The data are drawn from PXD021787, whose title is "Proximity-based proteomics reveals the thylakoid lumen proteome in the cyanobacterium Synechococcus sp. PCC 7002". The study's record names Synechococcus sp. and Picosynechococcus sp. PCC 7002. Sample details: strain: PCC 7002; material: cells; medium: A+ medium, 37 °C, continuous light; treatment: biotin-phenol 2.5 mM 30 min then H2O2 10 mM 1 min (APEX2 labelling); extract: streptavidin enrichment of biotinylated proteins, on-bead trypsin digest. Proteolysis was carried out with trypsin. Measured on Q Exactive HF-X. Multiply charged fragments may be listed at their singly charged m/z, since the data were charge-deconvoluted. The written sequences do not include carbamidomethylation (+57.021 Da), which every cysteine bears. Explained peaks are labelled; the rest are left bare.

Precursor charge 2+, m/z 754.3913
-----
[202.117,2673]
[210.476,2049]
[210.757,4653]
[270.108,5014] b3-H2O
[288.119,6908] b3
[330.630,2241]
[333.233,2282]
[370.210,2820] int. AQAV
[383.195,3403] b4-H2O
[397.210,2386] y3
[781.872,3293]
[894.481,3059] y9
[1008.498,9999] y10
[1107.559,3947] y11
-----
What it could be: {"ADTLVNGAAQAVYSK": "90%"}
Modified residues: none; Formula: C65H106N18O23; Precursor mass error: +0.1 ppm; Share of listed intensity explained: 69%; Bond coverage: 5 of 14; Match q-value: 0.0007; Measured neutral mass: 1506.768 Da; Stretches of unproven order: A1-T3, G7-V12, Y13-K15